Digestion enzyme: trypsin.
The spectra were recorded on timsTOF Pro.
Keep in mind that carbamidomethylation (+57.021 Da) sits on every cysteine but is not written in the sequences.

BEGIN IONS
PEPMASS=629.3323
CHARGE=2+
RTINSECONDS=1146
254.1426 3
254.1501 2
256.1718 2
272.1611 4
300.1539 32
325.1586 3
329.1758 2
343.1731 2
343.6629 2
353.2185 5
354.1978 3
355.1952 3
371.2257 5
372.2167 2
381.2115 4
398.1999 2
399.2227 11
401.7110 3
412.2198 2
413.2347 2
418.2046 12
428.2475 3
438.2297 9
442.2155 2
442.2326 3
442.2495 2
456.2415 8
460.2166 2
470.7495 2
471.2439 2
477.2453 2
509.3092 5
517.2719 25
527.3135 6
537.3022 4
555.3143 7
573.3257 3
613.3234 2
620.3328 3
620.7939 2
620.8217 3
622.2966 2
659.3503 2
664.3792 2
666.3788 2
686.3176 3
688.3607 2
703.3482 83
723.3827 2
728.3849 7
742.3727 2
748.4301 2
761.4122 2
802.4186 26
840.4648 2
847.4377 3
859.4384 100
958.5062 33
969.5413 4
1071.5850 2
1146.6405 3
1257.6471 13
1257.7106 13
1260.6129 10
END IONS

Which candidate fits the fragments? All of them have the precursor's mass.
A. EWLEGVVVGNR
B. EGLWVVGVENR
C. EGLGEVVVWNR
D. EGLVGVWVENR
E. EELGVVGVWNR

D
Number of matched b and y ions: 0 for A, 6 for B, 3 for C, 13 for D and 0 for E.

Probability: 99%
Peaks accounted for: y7 (859.4384), y5 (703.3482), y8 (958.5062), b3 (300.1539), y6 (802.4186), y4 (517.2719), parent (1257.6471), y3 (418.2046), b4 (399.2227), b5-H2O (438.2297), b5 (456.2415), b6 (555.3143), a6 (527.3135), a4 (371.2257), b6-H2O (537.3022), a3 (272.1611), b4-H2O (381.2115), parent-H2O++ (620.3328), y5-NH3 (686.3176), y6++ (401.7110), a5 (428.2475), parent-NH3++ (620.8217), y5-H2O++ (343.1731), y5-NH3++ (343.6629), y9 (1071.5850), b7-H2O (723.3827), b8 (840.4648), y8-H2O++ (470.7495), y8-NH3++ (471.2439)